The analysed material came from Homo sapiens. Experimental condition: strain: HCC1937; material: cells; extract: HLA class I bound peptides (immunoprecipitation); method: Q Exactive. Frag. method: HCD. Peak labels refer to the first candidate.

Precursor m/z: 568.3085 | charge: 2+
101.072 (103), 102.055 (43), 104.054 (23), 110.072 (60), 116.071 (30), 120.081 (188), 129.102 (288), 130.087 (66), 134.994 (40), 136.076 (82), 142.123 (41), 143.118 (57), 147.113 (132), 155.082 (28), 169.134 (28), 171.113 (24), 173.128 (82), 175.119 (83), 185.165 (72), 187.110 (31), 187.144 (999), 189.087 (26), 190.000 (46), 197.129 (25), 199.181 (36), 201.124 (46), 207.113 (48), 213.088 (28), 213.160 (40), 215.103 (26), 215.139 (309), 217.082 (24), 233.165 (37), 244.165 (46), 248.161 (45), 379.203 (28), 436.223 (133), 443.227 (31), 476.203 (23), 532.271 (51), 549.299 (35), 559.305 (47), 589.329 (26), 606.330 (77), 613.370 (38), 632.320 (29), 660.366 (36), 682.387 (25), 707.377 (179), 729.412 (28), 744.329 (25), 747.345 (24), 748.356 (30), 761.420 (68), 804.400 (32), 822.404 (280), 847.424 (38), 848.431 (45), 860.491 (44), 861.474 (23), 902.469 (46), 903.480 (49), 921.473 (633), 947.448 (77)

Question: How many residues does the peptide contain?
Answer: The peptide has 11 residues.

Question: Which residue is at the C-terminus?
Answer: Lysine (K).

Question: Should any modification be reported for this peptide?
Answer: Modified: yes (deamidation on N4).

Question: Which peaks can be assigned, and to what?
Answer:
147.11	y1 +K
248.16	y2 +T
379.20	y3 +M
436.22	y4 +G
606.33	y6 +GI
707.38	y7 +T
822.40	y8 +N(deam)
921.47	y9 +V
215.14	b2 +TL
129.10	y1-H2O
130.09	y1-NH3
804.40	y8-H2O
197.13	b2-H2O
187.14	a2
559.31	precursor-H2O++
143.12	GI-CO internal
171.11	GI internal
185.17	LV-CO internal
187.11	VN(deam)-CO internal
189.09	N(deam)T-CO internal
213.16	LV internal
215.10	VN(deam) internal
217.08	N(deam)T internal
104.05	M immonium

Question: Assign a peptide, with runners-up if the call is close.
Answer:
1) TLVN(deam)TGIGMTK, probability 99%